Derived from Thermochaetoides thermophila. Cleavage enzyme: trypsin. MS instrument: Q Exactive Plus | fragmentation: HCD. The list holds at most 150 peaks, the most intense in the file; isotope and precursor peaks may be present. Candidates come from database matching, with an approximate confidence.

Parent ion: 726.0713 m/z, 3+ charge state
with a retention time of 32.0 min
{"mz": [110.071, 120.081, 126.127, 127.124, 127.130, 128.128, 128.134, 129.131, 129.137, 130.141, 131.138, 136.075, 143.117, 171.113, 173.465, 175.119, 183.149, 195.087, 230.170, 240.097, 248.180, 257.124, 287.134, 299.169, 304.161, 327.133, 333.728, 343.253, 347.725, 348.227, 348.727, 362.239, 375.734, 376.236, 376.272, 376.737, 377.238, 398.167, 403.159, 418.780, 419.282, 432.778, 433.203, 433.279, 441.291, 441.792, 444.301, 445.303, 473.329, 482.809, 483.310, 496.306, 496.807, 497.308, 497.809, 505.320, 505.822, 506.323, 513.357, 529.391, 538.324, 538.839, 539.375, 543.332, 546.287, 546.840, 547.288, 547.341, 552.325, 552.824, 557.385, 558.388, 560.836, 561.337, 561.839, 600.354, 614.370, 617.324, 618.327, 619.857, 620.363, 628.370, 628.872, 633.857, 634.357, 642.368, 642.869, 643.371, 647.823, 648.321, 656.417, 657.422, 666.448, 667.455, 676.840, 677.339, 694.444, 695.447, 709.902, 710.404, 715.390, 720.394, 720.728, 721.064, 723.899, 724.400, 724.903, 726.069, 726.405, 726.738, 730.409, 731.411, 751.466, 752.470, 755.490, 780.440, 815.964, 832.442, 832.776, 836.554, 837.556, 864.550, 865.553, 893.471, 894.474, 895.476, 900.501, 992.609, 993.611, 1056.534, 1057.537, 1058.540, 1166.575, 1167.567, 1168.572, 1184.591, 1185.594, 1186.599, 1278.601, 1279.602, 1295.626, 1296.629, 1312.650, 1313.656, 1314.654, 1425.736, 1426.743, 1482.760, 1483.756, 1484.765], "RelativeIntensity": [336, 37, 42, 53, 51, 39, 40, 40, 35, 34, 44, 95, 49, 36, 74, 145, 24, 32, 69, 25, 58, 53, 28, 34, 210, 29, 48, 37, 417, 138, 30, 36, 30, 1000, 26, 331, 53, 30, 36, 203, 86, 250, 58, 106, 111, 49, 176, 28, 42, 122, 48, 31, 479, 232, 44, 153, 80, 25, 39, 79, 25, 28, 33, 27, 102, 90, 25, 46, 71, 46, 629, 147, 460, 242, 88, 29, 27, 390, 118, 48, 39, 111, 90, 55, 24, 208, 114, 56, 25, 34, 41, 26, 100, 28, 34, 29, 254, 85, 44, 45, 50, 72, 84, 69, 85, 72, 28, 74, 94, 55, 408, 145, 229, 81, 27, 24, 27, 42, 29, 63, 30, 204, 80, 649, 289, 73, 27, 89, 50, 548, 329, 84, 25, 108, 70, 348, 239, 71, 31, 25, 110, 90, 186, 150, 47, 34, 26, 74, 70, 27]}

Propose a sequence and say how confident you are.
1. (+229.16)-LTLHGLQQYYIALEER: secure, 99%

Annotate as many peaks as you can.
376.236 b(5) 2+
893.471 y(7)
557.385 b(3)
1056.534 y(8)
496.807 b(7) 2+
560.836 b(8) 2+
347.725 b(4) 2+
730.409 y(6)
617.324 y(5)
1184.591 y(9)
110.071 imm. H
376.737 b(5) 2+ iso1
1057.537 y(8) iso1
894.474 y(7) iso1
694.444 b(4)
432.778 b(6) 2+
561.337 b(8) 2+ iso1
1185.594 y(9) iso1
497.308 b(7) 2+ iso1
751.466 b(5)
304.161 y(2)
642.368 b(9) 2+
864.550 b(6)
1312.650 y(10)
444.301 b(2)
1313.656 y(10) iso1
558.388 b(3) iso1
175.119 y(1)
731.411 y(6) iso1
348.227 b(4) 2+ iso1
618.327 y(5) iso1
642.869 b(9) 2+ iso1
1295.626 y(10)-NH3
1167.567 y(9)-NH3
433.279 b(6) 2+ iso1
546.287 y(4)
666.448 a(4)
136.075 imm. Y
726.405 precursor 3+ iso1
1296.629 y(10)-NH3 iso1
992.609 b(7)
561.839 b(8) 2+ iso2
723.899 b(10) 2+
695.447 b(4) iso1
720.728 precursor-NH3 3+ iso1
1058.540 y(8) iso2
752.470 b(5) iso1
865.553 b(6) iso1
529.391 a(3)
726.069 precursor 3+
1482.760 y(12)
895.476 y(7) iso2
724.400 b(10) 2+ iso1
720.394 precursor-NH3 3+
552.325 b(8)-NH3 2+
1186.599 y(9) iso2
1168.572 y(9)-NH3 iso1
1483.756 y(12) iso1
721.064 precursor-NH3 3+ iso2
230.170 intact tag
836.554 a(6)
433.203 y(3)
643.371 b(9) 2+ iso2
726.738 precursor 3+ iso2
633.857 b(9)-NH3 2+
127.124 reporter ion
377.238 b(5) 2+ iso2
257.124 int(QQ)
127.130 reporter ion
715.390 b(10)-NH3 2+
993.611 b(7) iso1
143.117 int(GL-CO)
1314.654 y(10) iso2
552.824 b(8)-NH3 2+ iso1
497.809 b(7) 2+ iso2
131.138 reporter ion
126.127 reporter ion
129.131 reporter ion
128.134 reporter ion
128.128 reporter ion
343.253 b(1)
171.113 int(GL)
129.137 reporter ion
299.169 int(GLQ)
1425.736 y(11)
130.141 reporter ion
648.321 y(10)-NH3 2+
539.375 b(3)-H2O
195.087 int(HG)
348.727 b(4) 2+ iso2
837.556 a(6) iso1
327.133 int(YY)
287.134 y(2)-NH3
445.303 b(2) iso1
667.455 a(4) iso1
724.903 b(10) 2+ iso2
815.964 b(12) 2+
1484.765 y(12) iso2
1426.743 y(11) iso1
547.288 y(4) iso1
1166.575 y(9)-H2O
647.823 y(10)-H2O 2+
780.440 b(11) 2+
634.357 b(9)-NH3 2+ iso1

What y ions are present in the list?
y1, y2, y3, y4, y5, y6, y7, y8, y9, y10, y11 and y12.

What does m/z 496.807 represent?
That peak, m/z 496.807, is b(7) 2+: the first 7 residues (LTLHGLQ), charge 2+.

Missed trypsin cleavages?
Missed sites: 0.